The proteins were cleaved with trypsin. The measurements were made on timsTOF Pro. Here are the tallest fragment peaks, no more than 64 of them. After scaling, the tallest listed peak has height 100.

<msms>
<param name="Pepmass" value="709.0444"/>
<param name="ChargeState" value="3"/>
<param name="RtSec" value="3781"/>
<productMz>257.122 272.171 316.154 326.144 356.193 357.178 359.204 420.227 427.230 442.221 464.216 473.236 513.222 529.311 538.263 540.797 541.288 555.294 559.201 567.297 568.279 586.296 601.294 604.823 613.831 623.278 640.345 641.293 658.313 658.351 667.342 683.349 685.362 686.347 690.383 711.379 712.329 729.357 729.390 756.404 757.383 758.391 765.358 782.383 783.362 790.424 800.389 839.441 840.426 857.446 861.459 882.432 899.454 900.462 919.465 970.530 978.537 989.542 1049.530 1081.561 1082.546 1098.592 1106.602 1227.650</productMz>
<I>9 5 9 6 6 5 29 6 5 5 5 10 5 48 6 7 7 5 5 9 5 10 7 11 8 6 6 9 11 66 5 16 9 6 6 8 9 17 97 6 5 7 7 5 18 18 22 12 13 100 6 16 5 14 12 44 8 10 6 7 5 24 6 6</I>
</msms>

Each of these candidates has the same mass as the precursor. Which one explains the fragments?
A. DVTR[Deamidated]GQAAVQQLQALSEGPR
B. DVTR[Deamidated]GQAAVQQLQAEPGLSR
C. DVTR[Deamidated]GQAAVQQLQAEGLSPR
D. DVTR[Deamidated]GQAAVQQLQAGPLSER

C, DVTR[Deamidated]GQAAVQQLQAEGLSPR. b and y ion matches: 13 for A, 13 for B, 15 for C and 12 for D.

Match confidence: 90%
Peak labels: 272.17 y2, 359.20 y3, 529.31 y5, 658.35 y6, 729.39 y7, 857.45 y8, 970.53 y9, 1098.59 y10, 613.83 y11++, 316.15 b3, 473.24 b4, 658.31 b6, 729.36 b7, 800.39 b8, 899.45 b9, 640.35 y6-H2O, 711.38 y7-H2O, 356.19 y7-H2O++, 839.44 y8-H2O, 840.43 y8-NH3, 420.23 y8-H2O++, 1081.56 y10-NH3, 540.80 y10-H2O++, 541.29 y10-NH3++, 604.82 y11-H2O++, 257.12 b5-NH3++, 641.29 b6-NH3, 712.33 b7-NH3, 782.38 b8-H2O, 783.36 b8-NH3, 882.43 b9-NH3, 427.23 AVQQ internal